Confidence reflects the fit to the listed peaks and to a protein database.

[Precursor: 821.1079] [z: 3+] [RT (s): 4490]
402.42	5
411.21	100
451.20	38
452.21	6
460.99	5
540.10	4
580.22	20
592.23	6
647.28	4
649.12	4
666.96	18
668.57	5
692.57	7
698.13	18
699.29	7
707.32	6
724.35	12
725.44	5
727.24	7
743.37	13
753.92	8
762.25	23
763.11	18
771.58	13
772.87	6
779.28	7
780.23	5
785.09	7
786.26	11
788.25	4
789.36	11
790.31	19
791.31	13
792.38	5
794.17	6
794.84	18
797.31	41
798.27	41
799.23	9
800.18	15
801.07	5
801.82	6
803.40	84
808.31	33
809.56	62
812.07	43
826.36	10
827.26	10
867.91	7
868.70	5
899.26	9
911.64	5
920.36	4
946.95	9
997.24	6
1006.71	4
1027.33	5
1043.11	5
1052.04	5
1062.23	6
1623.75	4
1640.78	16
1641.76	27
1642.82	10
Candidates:
* TVGTPIASVPGSTNTGTVPGSEK[+304.2071] - 99%
Modified residues: a TMTpro tag on K23
Precursor error: -0.6 ppm
Share of listed intensity explained: 57%
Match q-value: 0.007
Protein: 26S proteasome non-ATPase regulatory subunit 1 (PSMD1, Q99460)
Position in protein: 270-292
Species: Homo sapiens
Marked peaks:
411.21 → y5++
451.20 → y1+
452.21 → y1+ 13C
580.22 → y2+
647.28 → y10++
698.13 → y11++
707.32 → y4-NH3+
724.35 → y4+
725.44 → y4+ 13C
727.24 → b8+
762.25 → b17-H2O++
771.58 → b17++
803.40 → y5-H2O+
808.31 → b9-H2O+
809.56 → y14-H2O++
812.07 → b18-H2O++
826.36 → b9+
867.91 → y15++
911.64 → y16++
920.36 → y6+
946.95 → y17++
1043.11 → y19-H2O++
1052.04 → y19++
1623.75 → b18-NH3+
1640.78 → b18+

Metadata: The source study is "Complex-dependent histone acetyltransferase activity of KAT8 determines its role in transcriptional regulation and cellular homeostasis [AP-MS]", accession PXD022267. The sample material stems from Homo sapiens. Sample conditions: strain: THP-1; material: cells, anti-FLAG immunoprecipitate; treatment: anti-FLAG pull-down; mixed bait: parental, FLAG-KANSL2, FLAG-KANSL3, FLAG-KAT8. The digesting enzyme was trypsin. Mass spectrometer: Orbitrap Fusion Lumos. Fragmentation method: CID. MS2 resolution: low (0.5 m/z tolerance).